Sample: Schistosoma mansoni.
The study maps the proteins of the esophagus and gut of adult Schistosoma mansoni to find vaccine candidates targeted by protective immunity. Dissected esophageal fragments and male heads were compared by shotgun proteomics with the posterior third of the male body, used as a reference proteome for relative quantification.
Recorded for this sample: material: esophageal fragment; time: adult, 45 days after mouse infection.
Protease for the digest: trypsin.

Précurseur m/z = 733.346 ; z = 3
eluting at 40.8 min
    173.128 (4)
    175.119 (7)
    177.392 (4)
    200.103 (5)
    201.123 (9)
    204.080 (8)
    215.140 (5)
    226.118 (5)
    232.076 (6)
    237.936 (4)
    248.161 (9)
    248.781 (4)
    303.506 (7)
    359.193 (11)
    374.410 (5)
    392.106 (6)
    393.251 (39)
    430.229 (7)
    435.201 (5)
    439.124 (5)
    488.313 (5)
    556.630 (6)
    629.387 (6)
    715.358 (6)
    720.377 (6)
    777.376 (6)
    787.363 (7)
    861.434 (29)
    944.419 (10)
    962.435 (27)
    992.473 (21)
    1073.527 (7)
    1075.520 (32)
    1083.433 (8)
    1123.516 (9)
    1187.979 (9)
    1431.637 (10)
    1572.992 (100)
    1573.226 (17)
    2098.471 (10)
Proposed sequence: LDHSIHDSGLMMDQQEITK
Probability: 0.90
Chemical formula: C91H148N26O33S2
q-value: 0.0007
Annotated peaks:
1075.520: b10
861.434: y7
962.435: b9
992.473: y8
944.419: b9-H2O
201.123: a2
248.161: y2
1123.516: y9
435.201: b4-H2O